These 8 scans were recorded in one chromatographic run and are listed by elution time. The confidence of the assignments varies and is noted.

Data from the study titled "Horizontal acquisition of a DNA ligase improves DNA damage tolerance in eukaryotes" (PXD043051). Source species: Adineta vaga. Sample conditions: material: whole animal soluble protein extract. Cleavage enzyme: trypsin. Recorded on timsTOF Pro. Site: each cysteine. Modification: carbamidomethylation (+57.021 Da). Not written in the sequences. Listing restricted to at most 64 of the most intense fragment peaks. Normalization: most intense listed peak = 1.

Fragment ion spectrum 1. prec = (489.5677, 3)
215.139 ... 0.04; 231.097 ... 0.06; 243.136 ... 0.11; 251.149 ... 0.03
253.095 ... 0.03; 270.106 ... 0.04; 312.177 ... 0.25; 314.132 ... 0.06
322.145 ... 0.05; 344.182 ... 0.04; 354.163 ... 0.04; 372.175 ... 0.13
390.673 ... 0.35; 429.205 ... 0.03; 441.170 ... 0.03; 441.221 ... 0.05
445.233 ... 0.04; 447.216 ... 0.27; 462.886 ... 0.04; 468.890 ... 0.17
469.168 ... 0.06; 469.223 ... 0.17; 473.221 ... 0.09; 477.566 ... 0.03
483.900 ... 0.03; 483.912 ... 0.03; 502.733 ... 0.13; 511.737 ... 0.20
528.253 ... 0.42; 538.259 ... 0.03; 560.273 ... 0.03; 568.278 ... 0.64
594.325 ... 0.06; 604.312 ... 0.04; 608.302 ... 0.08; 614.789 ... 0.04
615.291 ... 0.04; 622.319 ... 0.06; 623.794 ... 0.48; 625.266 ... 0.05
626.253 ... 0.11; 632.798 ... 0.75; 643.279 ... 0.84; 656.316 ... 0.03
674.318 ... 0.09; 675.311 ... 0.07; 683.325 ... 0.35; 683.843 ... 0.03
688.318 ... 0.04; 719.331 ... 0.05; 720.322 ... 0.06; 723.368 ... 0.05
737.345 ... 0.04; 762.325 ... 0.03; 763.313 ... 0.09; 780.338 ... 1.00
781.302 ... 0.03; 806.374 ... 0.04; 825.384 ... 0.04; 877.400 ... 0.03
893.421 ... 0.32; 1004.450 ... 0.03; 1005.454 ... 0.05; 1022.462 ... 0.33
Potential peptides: none found
Neutral mass: 1465.681 Da

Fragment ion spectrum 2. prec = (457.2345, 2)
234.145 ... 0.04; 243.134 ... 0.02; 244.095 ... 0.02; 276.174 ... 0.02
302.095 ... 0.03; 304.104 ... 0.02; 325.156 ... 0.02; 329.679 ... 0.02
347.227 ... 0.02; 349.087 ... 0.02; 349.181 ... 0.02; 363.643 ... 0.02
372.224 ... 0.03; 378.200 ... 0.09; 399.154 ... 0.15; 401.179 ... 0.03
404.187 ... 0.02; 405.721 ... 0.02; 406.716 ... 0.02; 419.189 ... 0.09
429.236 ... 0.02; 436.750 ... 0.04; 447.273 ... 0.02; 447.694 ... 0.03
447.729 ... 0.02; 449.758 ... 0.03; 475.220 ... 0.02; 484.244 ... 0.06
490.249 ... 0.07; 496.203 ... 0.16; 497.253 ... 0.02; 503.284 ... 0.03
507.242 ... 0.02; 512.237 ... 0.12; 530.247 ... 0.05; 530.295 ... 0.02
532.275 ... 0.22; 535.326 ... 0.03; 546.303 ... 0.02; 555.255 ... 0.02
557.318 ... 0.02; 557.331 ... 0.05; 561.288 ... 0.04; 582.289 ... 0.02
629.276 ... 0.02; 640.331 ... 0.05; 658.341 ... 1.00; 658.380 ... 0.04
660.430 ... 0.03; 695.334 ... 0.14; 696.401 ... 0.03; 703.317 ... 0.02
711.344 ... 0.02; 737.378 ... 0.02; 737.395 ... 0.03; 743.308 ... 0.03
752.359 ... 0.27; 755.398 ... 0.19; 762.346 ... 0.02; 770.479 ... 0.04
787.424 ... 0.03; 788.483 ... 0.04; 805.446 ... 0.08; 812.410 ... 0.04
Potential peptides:
#1 TGPPADDLK (0.80)
#2 none of these (0.20)
Neutral mass: 912.454 Da
Fragment assignments:
234.145 ... 0.04 = none; 243.134 ... 0.02 = none; 244.095 ... 0.02 = none; 276.174 ... 0.02 = none
302.095 ... 0.03 = none; 304.104 ... 0.02 = none; 325.156 ... 0.02 = none; 329.679 ... 0.02 = y6²⁺
347.227 ... 0.02 = none; 349.087 ... 0.02 = none; 349.181 ... 0.02 = none; 363.643 ... 0.02 = none
372.224 ... 0.03 = none; 378.200 ... 0.09 = y7²⁺; 399.154 ... 0.15 = int PADD; 401.179 ... 0.03 = none
404.187 ... 0.02 = none; 405.721 ... 0.02 = none; 406.716 ... 0.02 = y8²⁺; 419.189 ... 0.09 = none
429.236 ... 0.02 = none; 436.750 ... 0.04 = none; 447.273 ... 0.02 = none; 447.694 ... 0.03 = none
447.729 ... 0.02 = none; 449.758 ... 0.03 = none; 475.220 ... 0.02 = none; 484.244 ... 0.06 = none
490.249 ... 0.07 = y4; 496.203 ... 0.16 = int PPADD; 497.253 ... 0.02 = none; 503.284 ... 0.03 = none
507.242 ... 0.02 = none; 512.237 ... 0.12 = int PADDL; 530.247 ... 0.05 = none; 530.295 ... 0.02 = none
532.275 ... 0.22 = none; 535.326 ... 0.03 = none; 546.303 ... 0.02 = none; 555.255 ... 0.02 = none
557.318 ... 0.02 = none; 557.331 ... 0.05 = none; 561.288 ... 0.04 = y5; 582.289 ... 0.02 = none
629.276 ... 0.02 = none; 640.331 ... 0.05 = y6-H2O; 658.341 ... 1.00 = y6; 658.380 ... 0.04 = none
660.430 ... 0.03 = none; 695.334 ... 0.14 = none; 696.401 ... 0.03 = none; 703.317 ... 0.02 = none
711.344 ... 0.02 = none; 737.378 ... 0.02 = y7-H2O; 737.395 ... 0.03 = none; 743.308 ... 0.03 = none
752.359 ... 0.27 = none; 755.398 ... 0.19 = y7; 762.346 ... 0.02 = none; 770.479 ... 0.04 = none
787.424 ... 0.03 = none; 788.483 ... 0.04 = none; 805.446 ... 0.08 = none; 812.410 ... 0.04 = y8
Likely also present: CGYLEDR, 2+, precursor 456.70. Ions: y3 419.189, y4 532.275, y5 695.334, y6 752.359

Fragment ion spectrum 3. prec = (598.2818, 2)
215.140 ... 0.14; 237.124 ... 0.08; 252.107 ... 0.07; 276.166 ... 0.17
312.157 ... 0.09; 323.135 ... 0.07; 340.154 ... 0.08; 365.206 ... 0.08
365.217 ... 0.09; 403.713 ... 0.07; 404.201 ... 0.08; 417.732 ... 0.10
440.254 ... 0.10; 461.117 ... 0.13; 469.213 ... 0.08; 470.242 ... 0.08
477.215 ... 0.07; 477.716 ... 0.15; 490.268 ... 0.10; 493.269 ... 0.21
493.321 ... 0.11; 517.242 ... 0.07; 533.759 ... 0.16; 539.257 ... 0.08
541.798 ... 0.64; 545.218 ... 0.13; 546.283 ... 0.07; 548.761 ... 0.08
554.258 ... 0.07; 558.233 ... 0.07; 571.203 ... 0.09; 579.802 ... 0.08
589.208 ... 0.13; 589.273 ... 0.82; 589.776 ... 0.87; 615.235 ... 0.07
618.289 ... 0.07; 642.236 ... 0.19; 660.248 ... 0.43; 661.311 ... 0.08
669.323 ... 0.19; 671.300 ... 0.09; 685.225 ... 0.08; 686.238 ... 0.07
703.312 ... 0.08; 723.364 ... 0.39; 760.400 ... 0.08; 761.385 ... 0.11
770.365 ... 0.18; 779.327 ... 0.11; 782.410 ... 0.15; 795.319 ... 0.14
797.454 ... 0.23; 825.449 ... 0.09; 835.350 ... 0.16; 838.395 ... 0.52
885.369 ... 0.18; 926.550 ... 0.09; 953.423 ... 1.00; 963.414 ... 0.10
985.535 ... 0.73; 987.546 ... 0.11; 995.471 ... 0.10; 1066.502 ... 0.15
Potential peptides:
#1 ELDDDDKAFK (0.85)
#2 none of these (0.15)
PTMs: none | Calculated mass: 1194.5404 Da | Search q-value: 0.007 | Neutral mass: 1194.549 Da
Fragment assignments:
215.140 ... 0.14 = a2; 237.124 ... 0.08 = none; 252.107 ... 0.07 = none; 276.166 ... 0.17 = none
312.157 ... 0.09 = none; 323.135 ... 0.07 = none; 340.154 ... 0.08 = b3-H2O; 365.206 ... 0.08 = none
365.217 ... 0.09 = y3; 403.713 ... 0.07 = none; 404.201 ... 0.08 = none; 417.732 ... 0.10 = none
440.254 ... 0.10 = none; 461.117 ... 0.13 = int DDDD; 469.213 ... 0.08 = none; 470.242 ... 0.08 = none
477.215 ... 0.07 = y8²⁺; 477.716 ... 0.15 = none; 490.268 ... 0.10 = none; 493.269 ... 0.21 = none
493.321 ... 0.11 = y4; 517.242 ... 0.07 = none; 533.759 ... 0.16 = y9²⁺; 539.257 ... 0.08 = none
541.798 ... 0.64 = none; 545.218 ... 0.13 = none; 546.283 ... 0.07 = none; 548.761 ... 0.08 = none
554.258 ... 0.07 = none; 558.233 ... 0.07 = none; 571.203 ... 0.09 = none; 579.802 ... 0.08 = none
589.208 ... 0.13 = none; 589.273 ... 0.82 = precursor-H2O²⁺; 589.776 ... 0.87 = precursor-NH3²⁺; 615.235 ... 0.07 = none
618.289 ... 0.07 = none; 642.236 ... 0.19 = none; 660.248 ... 0.43 = none; 661.311 ... 0.08 = none
669.323 ... 0.19 = none; 671.300 ... 0.09 = none; 685.225 ... 0.08 = b6-H2O; 686.238 ... 0.07 = none
703.312 ... 0.08 = none; 723.364 ... 0.39 = y6; 760.400 ... 0.08 = none; 761.385 ... 0.11 = none
770.365 ... 0.18 = none; 779.327 ... 0.11 = none; 782.410 ... 0.15 = none; 795.319 ... 0.14 = none
797.454 ... 0.23 = none; 825.449 ... 0.09 = none; 835.350 ... 0.16 = none; 838.395 ... 0.52 = y7
885.369 ... 0.18 = none; 926.550 ... 0.09 = none; 953.423 ... 1.00 = y8; 963.414 ... 0.10 = none
985.535 ... 0.73 = none; 987.546 ... 0.11 = none; 995.471 ... 0.10 = none; 1066.502 ... 0.15 = y9

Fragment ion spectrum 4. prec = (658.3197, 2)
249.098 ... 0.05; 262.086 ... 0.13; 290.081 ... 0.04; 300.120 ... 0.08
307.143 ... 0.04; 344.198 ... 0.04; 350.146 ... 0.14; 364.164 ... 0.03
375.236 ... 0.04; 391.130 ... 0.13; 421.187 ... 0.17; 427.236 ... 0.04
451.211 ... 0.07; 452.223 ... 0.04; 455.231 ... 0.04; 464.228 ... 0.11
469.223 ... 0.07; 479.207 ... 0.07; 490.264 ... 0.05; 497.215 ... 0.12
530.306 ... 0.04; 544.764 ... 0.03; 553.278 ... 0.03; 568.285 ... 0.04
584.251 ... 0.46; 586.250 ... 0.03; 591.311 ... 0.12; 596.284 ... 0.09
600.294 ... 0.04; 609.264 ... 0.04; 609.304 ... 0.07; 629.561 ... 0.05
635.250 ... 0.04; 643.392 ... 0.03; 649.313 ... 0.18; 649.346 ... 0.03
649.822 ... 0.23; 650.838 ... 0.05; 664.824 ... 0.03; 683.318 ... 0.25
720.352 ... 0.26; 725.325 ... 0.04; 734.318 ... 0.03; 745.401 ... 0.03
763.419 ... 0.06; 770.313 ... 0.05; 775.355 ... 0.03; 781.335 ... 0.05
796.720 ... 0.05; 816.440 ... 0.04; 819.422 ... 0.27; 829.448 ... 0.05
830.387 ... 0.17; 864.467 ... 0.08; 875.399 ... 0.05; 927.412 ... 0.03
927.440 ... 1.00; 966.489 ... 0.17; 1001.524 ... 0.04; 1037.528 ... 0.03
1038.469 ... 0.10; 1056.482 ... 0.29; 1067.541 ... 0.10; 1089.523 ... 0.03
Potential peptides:
#1 [Gln->pyro-Glu]-QHTFVETDTVR (0.95)
PTMs: cyclisation to pyroglutamate on the N-terminus | Calculated mass: 1314.6204 Da | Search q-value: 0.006 | Neutral mass: 1314.625 Da
Fragment assignments:
249.098 ... 0.05 = b2; 262.086 ... 0.13 = none; 290.081 ... 0.04 = none; 300.120 ... 0.08 = none
307.143 ... 0.04 = none; 344.198 ... 0.04 = none; 350.146 ... 0.14 = b3; 364.164 ... 0.03 = none
375.236 ... 0.04 = y3; 391.130 ... 0.13 = none; 421.187 ... 0.17 = none; 427.236 ... 0.04 = none
451.211 ... 0.07 = none; 452.223 ... 0.04 = none; 455.231 ... 0.04 = none; 464.228 ... 0.11 = none
469.223 ... 0.07 = a4; 479.207 ... 0.07 = b4-H2O; 490.264 ... 0.05 = y4; 497.215 ... 0.12 = b4
530.306 ... 0.04 = none; 544.764 ... 0.03 = none; 553.278 ... 0.03 = none; 568.285 ... 0.04 = a5
584.251 ... 0.46 = none; 586.250 ... 0.03 = none; 591.311 ... 0.12 = y5; 596.284 ... 0.09 = b5
600.294 ... 0.04 = none; 609.264 ... 0.04 = none; 609.304 ... 0.07 = none; 629.561 ... 0.05 = none
635.250 ... 0.04 = none; 643.392 ... 0.03 = none; 649.313 ... 0.18 = precursor-H2O²⁺; 649.346 ... 0.03 = none
649.822 ... 0.23 = none; 650.838 ... 0.05 = none; 664.824 ... 0.03 = none; 683.318 ... 0.25 = none
720.352 ... 0.26 = y6; 725.325 ... 0.04 = b6; 734.318 ... 0.03 = none; 745.401 ... 0.03 = none
763.419 ... 0.06 = none; 770.313 ... 0.05 = none; 775.355 ... 0.03 = none; 781.335 ... 0.05 = none
796.720 ... 0.05 = none; 816.440 ... 0.04 = none; 819.422 ... 0.27 = y7; 829.448 ... 0.05 = none
830.387 ... 0.17 = none; 864.467 ... 0.08 = none; 875.399 ... 0.05 = none; 927.412 ... 0.03 = none
927.440 ... 1.00 = none; 966.489 ... 0.17 = y8; 1001.524 ... 0.04 = none; 1037.528 ... 0.03 = none
1038.469 ... 0.10 = none; 1056.482 ... 0.29 = none; 1067.541 ... 0.10 = y9; 1089.523 ... 0.03 = none

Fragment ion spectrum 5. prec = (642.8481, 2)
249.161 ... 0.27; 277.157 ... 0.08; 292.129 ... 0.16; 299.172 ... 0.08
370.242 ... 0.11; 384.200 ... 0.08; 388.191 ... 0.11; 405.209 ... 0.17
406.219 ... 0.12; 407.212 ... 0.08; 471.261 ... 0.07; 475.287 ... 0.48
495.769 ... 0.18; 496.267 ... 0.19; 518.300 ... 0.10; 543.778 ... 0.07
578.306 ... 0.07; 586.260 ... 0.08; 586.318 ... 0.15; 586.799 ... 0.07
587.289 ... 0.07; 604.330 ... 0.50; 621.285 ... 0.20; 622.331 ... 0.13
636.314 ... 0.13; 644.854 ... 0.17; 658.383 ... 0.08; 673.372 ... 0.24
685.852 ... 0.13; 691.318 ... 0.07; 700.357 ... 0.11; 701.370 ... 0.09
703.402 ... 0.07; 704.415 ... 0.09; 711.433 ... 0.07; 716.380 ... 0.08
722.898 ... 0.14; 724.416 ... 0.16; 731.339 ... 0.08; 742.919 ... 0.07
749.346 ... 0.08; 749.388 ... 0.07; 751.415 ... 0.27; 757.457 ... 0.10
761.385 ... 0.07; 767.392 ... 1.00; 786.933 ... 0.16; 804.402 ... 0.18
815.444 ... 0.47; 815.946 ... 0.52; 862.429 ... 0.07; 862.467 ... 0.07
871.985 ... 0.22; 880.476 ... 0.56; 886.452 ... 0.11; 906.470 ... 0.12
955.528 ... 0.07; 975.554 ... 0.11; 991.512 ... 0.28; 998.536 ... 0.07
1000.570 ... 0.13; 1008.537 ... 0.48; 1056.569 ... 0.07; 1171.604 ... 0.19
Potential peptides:
#1 LYQLYESQIK (0.98)
PTMs: none | Calculated mass: 1283.6762 Da | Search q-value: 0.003 | Neutral mass: 1283.682 Da
Fragment assignments:
249.161 ... 0.27 = a2; 277.157 ... 0.08 = b2; 292.129 ... 0.16 = int YQ; 299.172 ... 0.08 = none
370.242 ... 0.11 = y3-H2O; 384.200 ... 0.08 = y6²⁺; 388.191 ... 0.11 = b3-NH3; 405.209 ... 0.17 = b3
406.219 ... 0.12 = none; 407.212 ... 0.08 = none; 471.261 ... 0.07 = none; 475.287 ... 0.48 = y4
495.769 ... 0.18 = y8-H2O²⁺; 496.267 ... 0.19 = y8-H2O²⁺+i; 518.300 ... 0.10 = b4; 543.778 ... 0.07 = none
578.306 ... 0.07 = none; 586.260 ... 0.08 = none; 586.318 ... 0.15 = y5-H2O; 586.799 ... 0.07 = none
587.289 ... 0.07 = none; 604.330 ... 0.50 = y5; 621.285 ... 0.20 = none; 622.331 ... 0.13 = none
636.314 ... 0.13 = none; 644.854 ... 0.17 = none; 658.383 ... 0.08 = none; 673.372 ... 0.24 = none
685.852 ... 0.13 = none; 691.318 ... 0.07 = none; 700.357 ... 0.11 = none; 701.370 ... 0.09 = none
703.402 ... 0.07 = none; 704.415 ... 0.09 = none; 711.433 ... 0.07 = none; 716.380 ... 0.08 = none
722.898 ... 0.14 = none; 724.416 ... 0.16 = none; 731.339 ... 0.08 = none; 742.919 ... 0.07 = none
749.346 ... 0.08 = none; 749.388 ... 0.07 = y6-H2O; 751.415 ... 0.27 = none; 757.457 ... 0.10 = none
761.385 ... 0.07 = none; 767.392 ... 1.00 = y6; 786.933 ... 0.16 = none; 804.402 ... 0.18 = none
815.444 ... 0.47 = none; 815.946 ... 0.52 = none; 862.429 ... 0.07 = none; 862.467 ... 0.07 = y7-H2O
871.985 ... 0.22 = none; 880.476 ... 0.56 = y7; 886.452 ... 0.11 = none; 906.470 ... 0.12 = none
955.528 ... 0.07 = none; 975.554 ... 0.11 = none; 991.512 ... 0.28 = y8-NH3; 998.536 ... 0.07 = none
1000.570 ... 0.13 = none; 1008.537 ... 0.48 = y8; 1056.569 ... 0.07 = none; 1171.604 ... 0.19 = y9

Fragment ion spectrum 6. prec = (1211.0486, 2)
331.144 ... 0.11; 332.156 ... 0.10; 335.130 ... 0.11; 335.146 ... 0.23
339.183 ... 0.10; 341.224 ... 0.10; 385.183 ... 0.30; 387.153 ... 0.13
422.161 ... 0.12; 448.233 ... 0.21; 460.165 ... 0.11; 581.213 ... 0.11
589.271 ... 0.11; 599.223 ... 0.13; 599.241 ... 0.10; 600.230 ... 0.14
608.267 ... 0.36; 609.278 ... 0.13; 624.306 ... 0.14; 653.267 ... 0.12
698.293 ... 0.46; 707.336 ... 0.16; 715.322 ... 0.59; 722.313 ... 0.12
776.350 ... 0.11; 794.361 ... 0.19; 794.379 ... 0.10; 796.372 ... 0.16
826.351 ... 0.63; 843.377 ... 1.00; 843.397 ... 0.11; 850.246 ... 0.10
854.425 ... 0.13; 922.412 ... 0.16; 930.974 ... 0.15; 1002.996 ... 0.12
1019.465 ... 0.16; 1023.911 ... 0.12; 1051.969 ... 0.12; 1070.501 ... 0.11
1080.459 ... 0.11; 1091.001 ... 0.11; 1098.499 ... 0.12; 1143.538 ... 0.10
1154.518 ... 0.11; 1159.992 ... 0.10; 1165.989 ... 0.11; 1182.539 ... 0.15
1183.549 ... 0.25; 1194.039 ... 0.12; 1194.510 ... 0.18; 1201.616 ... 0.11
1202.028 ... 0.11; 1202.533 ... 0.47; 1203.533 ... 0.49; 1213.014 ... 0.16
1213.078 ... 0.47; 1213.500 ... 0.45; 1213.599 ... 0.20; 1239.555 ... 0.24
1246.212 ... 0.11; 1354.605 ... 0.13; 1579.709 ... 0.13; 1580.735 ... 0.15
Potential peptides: none found
Neutral mass: 2420.083 Da

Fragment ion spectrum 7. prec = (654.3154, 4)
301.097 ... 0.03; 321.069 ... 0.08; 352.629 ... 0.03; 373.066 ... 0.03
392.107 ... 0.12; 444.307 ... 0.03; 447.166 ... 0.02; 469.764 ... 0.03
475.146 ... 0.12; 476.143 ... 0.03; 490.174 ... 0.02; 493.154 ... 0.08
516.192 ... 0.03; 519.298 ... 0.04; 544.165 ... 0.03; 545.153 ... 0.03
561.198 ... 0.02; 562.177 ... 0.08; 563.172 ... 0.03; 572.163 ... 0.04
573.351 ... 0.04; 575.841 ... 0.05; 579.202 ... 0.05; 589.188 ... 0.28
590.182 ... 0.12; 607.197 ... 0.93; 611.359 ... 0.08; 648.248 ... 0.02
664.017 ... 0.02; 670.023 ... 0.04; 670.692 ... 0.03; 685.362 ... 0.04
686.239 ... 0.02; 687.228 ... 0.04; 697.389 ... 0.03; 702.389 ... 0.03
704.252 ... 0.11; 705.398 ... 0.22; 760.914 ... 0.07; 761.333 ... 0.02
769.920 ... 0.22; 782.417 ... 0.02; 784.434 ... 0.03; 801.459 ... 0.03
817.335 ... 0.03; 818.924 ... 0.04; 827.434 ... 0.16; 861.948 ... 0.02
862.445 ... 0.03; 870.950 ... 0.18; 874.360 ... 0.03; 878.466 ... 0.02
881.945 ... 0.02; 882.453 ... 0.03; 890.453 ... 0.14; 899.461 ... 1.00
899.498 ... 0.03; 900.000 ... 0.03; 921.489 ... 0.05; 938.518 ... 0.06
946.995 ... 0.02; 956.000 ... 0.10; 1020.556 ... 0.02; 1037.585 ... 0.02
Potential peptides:
#1 M[Oxidation]HGSGAM[Oxidation]LYADRRIYTGGWLNGR (0.60)
#2 none of these (0.40)
Neutral mass: 2613.232 Da
Fragment assignments:
301.097 ... 0.03 = none; 321.069 ... 0.08 = none; 352.629 ... 0.03 = b7²⁺; 373.066 ... 0.03 = none
392.107 ... 0.12 = none; 444.307 ... 0.03 = none; 447.166 ... 0.02 = none; 469.764 ... 0.03 = none
475.146 ... 0.12 = none; 476.143 ... 0.03 = none; 490.174 ... 0.02 = none; 493.154 ... 0.08 = none
516.192 ... 0.03 = none; 519.298 ... 0.04 = none; 544.165 ... 0.03 = none; 545.153 ... 0.03 = none
561.198 ... 0.02 = none; 562.177 ... 0.08 = none; 563.172 ... 0.03 = none; 572.163 ... 0.04 = none
573.351 ... 0.04 = none; 575.841 ... 0.05 = none; 579.202 ... 0.05 = none; 589.188 ... 0.28 = none
590.182 ... 0.12 = none; 607.197 ... 0.93 = none; 611.359 ... 0.08 = none; 648.248 ... 0.02 = none
664.017 ... 0.02 = none; 670.023 ... 0.04 = none; 670.692 ... 0.03 = none; 685.362 ... 0.04 = none
686.239 ... 0.02 = b7-H2O; 687.228 ... 0.04 = none; 697.389 ... 0.03 = none; 702.389 ... 0.03 = none
704.252 ... 0.11 = b7; 705.398 ... 0.22 = none; 760.914 ... 0.07 = none; 761.333 ... 0.02 = none
769.920 ... 0.22 = none; 782.417 ... 0.02 = y13²⁺; 784.434 ... 0.03 = none; 801.459 ... 0.03 = none
817.335 ... 0.03 = b8; 818.924 ... 0.04 = none; 827.434 ... 0.16 = none; 861.948 ... 0.02 = none
862.445 ... 0.03 = none; 870.950 ... 0.18 = none; 874.360 ... 0.03 = none; 878.466 ... 0.02 = none
881.945 ... 0.02 = none; 882.453 ... 0.03 = none; 890.453 ... 0.14 = y15-H2O²⁺; 899.461 ... 1.00 = y15²⁺
899.498 ... 0.03 = none; 900.000 ... 0.03 = none; 921.489 ... 0.05 = none; 938.518 ... 0.06 = none
946.995 ... 0.02 = y16-H2O²⁺; 956.000 ... 0.10 = y16²⁺; 1020.556 ... 0.02 = none; 1037.585 ... 0.02 = none

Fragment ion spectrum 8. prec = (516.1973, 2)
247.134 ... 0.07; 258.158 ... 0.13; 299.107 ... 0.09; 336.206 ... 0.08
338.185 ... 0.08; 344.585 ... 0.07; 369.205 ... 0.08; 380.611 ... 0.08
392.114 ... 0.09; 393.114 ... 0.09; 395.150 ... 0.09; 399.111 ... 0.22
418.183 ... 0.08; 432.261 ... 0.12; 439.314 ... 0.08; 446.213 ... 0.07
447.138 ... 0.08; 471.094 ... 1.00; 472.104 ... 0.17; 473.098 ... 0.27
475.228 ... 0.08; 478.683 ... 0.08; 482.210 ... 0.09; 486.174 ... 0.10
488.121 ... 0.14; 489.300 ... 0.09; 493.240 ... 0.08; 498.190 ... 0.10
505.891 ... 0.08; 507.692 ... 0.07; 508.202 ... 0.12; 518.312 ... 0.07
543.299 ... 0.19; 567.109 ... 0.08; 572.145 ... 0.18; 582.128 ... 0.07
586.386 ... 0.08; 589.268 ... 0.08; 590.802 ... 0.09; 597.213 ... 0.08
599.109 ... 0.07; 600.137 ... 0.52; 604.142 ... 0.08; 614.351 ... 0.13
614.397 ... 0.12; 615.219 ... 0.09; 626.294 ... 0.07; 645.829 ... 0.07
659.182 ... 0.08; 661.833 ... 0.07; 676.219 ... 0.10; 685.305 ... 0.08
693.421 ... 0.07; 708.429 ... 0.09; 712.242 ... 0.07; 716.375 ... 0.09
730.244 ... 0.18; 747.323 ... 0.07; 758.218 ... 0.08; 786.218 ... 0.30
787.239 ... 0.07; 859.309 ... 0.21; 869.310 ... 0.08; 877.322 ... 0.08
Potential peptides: unassigned
Neutral mass: 1030.380 Da